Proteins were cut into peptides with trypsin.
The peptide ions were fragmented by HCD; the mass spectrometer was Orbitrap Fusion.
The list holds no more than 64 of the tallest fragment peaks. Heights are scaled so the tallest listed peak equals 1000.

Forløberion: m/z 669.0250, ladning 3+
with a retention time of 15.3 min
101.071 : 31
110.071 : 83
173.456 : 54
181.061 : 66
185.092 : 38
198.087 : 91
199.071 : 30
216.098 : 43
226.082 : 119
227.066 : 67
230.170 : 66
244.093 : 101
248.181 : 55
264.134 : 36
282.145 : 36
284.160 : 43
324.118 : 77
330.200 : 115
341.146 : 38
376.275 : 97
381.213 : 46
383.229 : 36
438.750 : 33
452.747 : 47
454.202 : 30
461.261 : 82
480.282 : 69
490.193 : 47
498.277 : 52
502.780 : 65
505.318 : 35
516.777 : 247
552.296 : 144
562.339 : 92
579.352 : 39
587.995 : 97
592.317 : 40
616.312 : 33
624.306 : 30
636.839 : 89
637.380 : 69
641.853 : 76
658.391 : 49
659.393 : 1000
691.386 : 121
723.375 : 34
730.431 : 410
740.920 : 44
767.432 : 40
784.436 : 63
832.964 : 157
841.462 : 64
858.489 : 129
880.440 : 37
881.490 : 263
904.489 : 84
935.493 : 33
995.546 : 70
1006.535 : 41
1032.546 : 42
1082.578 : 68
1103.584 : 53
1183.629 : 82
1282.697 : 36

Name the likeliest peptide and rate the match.
QDPPSVVVTSHQAPGEK(tmt)
Confidence: very strong, 99%

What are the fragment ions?
a1 101.071, imm H 110.071, int. PS 185.092, a2 216.098, b2-H2O 226.082, b2-NH3 227.066, cleaved tag 230.170, b2 244.093, int. PPS-H2O 264.134, int. PPS 282.145, int. PSV 284.160, b3-NH3 324.118, y4++ 330.200, b3 341.146, y1 376.275, int. PPSV 381.213, int. PSVV 383.229, int. TSHQ 454.202, int. PPSVV 480.282, y7++ 498.277, y2 505.318, y3 562.339, int. PPSVVV 579.352, y15+++ 587.995, y9++ 592.317, y10++ 641.853, y4 659.393, y11++ 691.386, y5 730.431, y12++ 740.920, y13++ 784.436, y14++ 832.964, y6-NH3 841.462, y6 858.489, y15++ 881.490, y7 995.546, y8 1082.578, y9 1183.629, y10 1282.697